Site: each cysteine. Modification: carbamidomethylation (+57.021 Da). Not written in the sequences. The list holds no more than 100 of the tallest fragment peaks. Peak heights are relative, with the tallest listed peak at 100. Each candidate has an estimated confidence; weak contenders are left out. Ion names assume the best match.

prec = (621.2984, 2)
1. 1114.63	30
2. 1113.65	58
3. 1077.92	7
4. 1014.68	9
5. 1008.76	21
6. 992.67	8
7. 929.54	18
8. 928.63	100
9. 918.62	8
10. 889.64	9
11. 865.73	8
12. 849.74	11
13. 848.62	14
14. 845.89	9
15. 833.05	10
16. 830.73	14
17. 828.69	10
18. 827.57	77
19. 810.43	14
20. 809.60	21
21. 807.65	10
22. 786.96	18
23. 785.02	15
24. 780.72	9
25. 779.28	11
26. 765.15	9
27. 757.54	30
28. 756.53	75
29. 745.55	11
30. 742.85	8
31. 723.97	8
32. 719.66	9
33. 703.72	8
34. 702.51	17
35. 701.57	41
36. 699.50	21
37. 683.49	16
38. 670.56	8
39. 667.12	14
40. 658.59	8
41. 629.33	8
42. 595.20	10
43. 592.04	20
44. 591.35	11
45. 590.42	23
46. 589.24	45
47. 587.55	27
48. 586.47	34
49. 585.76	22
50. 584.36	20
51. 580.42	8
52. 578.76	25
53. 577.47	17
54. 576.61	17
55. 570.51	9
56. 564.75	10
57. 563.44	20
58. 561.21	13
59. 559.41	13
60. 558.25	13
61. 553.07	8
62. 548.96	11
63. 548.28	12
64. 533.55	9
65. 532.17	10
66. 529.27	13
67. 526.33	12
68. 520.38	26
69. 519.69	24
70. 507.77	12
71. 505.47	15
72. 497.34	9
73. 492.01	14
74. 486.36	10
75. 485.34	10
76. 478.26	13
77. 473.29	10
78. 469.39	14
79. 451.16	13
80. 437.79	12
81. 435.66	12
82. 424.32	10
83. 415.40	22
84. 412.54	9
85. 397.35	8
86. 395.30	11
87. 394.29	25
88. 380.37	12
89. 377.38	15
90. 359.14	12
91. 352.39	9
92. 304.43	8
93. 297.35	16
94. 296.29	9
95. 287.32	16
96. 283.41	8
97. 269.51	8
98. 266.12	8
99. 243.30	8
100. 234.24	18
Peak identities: y(2) (234.24) | b(3)-H2O (296.29) | b(3)-NH3 (297.35) | y(3) (394.29) | b(4)-H2O (397.35) | b(4) (415.40) | b(5)-NH3 (469.39) | b(5) (486.36) | b(8)-H2O (683.49) | y(6) (699.50) | b(8) (701.57) | b(8) M+1 (702.51) | y(7) (756.53) | y(7) M+1 (757.54) | y(8) (827.57) | y(8) M+1 (828.69) | b(9) (848.62) | y(9) (928.63) | y(9) M+1 (929.54) | y(11) (1113.65) | y(11) M+1 (1114.63)
ID: KGQTAGASFCSK
Match probability: 99%
Not ruled out: none
PTMs: only the fixed ones | Formula: C51H84N16O18S | Precursor mass error: -3.8 ppm | Bond coverage: 8 of 11 | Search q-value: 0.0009 | Protein: Period circadian protein (per, P07663) | Location: 446-457 | Species: Drosophila melanogaster | Residues whose order the peaks leave open: G2-Q3, A7-S8, S11-K12

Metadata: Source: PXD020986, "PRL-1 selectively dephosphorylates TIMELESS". Derived from Drosophila melanogaster. S2 cells transfected with kinases, tagged TIM/PER and PRL-1 or PRL-1 dsRNA; copper induction, MG132 and cycloheximide; immunoprecipitation, SDS-PAGE band excision, in-gel digestion; LTQ Orbitrap Elite phosphosite identification (Proteome Discoverer msf results). Recorded for this sample: strain: S2; material: cells, immunoprecipitated gel band. The protein sample was treated with trypsin for digestion. Instrument and fragmentation method: LTQ Orbitrap Elite, CID. Fragment tolerance: 0.5 m/z.